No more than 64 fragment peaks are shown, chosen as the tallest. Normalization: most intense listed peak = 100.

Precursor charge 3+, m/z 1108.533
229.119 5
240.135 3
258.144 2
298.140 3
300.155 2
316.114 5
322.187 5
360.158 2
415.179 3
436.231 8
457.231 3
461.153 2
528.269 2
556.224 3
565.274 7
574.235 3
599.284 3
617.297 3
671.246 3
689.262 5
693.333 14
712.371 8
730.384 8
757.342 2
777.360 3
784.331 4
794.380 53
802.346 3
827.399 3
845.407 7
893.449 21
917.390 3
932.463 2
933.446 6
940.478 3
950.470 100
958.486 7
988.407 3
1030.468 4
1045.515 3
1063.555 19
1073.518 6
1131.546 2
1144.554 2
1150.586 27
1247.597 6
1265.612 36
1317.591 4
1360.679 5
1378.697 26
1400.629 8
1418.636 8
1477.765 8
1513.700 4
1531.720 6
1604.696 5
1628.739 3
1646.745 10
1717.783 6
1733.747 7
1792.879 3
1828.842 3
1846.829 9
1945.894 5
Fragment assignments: 322.187 [y2]; 436.231 [y3]; 565.274 [y4]; 693.333 [y5]; 794.380 [y6]; 893.449 [y7]; 950.470 [y8]; 1063.555 [y9]; 1150.586 [y10]; 1265.612 [y11]; 1378.697 [y12]; 1477.765 [y13]; 1792.879 [y16]; 258.144 [b2]; 617.297 [b5]; 730.384 [b6]; 845.407 [b7]; 958.486 [b8]; 1073.518 [b9]; 1317.591 [b11]; 1418.636 [b12]; 1531.720 [b13]; 1646.745 [b14]; 1717.783 [b15]; 1846.829 [b16]; 1945.894 [b17]; 777.360 [y6-17]; 932.463 [y8-18]; 933.446 [y8-17]; 1247.597 [y11-18]; 1360.679 [y12-18]; 240.135 [b2-18]; 599.284 [b5-18]; 712.371 [b6-18]; 827.399 [b7-18]; 940.478 [b8-18]; 1400.629 [b12-18]; 1513.700 [b13-18]; 1628.739 [b14-18]; 229.119 [DL internal]; 300.155 [IDA internal]; 316.114 [DAE internal]; 360.158 [MDL internal]; 457.231 [DLID internal]; 461.153 [DEDT internal]
Best candidate: EKMDLIDLDEDTIDAEVLDSLGVTQENFR (0.99)
PTMs: none | Theoretical neutral mass: 3322.5762 Da | Protein match: CDC48 protein (SMACR_00109, A0A8S8ZNS3) | Protein positions: 445-473 | Species: Sordaria macrospora | Order not shown by the fragments: E1-K2, M3-L5, E10-D11, F28-R29

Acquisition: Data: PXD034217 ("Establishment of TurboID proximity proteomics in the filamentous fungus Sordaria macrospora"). Sample from Sordaria macrospora. Sample conditions: material: mycelium; medium: Sordaria Westergaard's medium with 50 nM biotin and 40 mg/L arginine; time: 4 days growth; treatment: biotin boost 10 µM, 30 min; extract: biotin affinity purification (Strep-Tactin). Proteins were digested with trypsin. The instrument used was Q Exactive HF. Peaks come from MaxQuant's processed lists, in which most multiply charged fragments are given as 1+.